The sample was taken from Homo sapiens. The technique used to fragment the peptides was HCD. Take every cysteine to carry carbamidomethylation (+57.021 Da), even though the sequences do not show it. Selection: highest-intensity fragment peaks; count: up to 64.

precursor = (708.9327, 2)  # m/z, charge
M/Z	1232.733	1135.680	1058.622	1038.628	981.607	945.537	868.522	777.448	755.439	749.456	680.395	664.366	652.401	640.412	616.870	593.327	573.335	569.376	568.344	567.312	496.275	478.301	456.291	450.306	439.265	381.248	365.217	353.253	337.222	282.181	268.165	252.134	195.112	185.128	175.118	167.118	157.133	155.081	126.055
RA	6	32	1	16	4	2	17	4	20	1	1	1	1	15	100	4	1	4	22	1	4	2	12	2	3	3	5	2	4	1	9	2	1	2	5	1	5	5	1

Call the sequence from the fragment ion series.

The precursor m/z of 708.9327 at charge 2+ translates to a neutral mass of 1415.851 Da.

y ions: C-terminus first, starting mass water plus a proton (19.018):
y1 175.118: +156.100 = R
y? 456.291: +281.173 = an open gap
y? 569.376: +113.085 = L/I
y? 640.412: +71.036 = A
y? 755.439: +115.027 = D
y? 868.522: +113.083 = L/I
y? 981.607: +113.085 = L/I
y? 1038.628: +57.021 = G
y? 1135.680: +97.052 = P
y? 1232.733: +97.053 = P
Gap between the last y ion and the whole peptide (MH+): 184.13 = maybe A + L/I; order not shown

In the b series, reading runs from the N-terminus and begins at a proton (1.007):
b2 185.128: +184.121 = maybe A + L/I; order not shown
b3 282.181: +97.053 = P
b? 777.448: +495.267 = an open gap
b? 1058.622: +281.174 = an open gap
Subtracting water and the last b ion from MH+: 340.23 = an open gap

Between the cleavages of b 1058.622 and y 456.291, by the precursor mass: 97.05 = P
Between the cleavages of b 1058.622 and y 175.118, by the precursor mass: 184.13 = maybe A + L/I; order not shown

What the steps support is (184.121 Da)PPGLLDALP(184.13 Da)R; they leave the rest open. Any L could be I.

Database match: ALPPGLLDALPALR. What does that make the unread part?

- AL: calculated 184.121, observed 184.121
- AL: calculated 184.121, observed 184.13
Whole peptide: calculated 1415.850 Da, measured 1415.851.

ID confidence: 0.99
Annotated peaks: 155.081 = PG internal, 157.133 = a2, 167.118 = b2-H2O, 175.118 = y1, 185.128 = b2, 195.112 = PP internal, 252.134 = PPG internal, 268.165 = PGL internal, 282.181 = b3, 365.217 = LPPG internal, 381.248 = PGLL internal, 439.265 = y4-NH3, 456.291 = y4, 478.301 = PPGLL internal, 496.275 = PGLLD internal, 567.312 = PGLLDA internal, 568.344 = y11^2, 569.376 = y5, 593.327 = PPGLLD internal, 616.870 = y12^2, 640.412 = y6, 749.456 = a8, 755.439 = y7, 777.448 = b8, 868.522 = y8, 981.607 = y9, 1038.628 = y10, 1058.622 = b11, 1135.680 = y11, 1232.733 = y12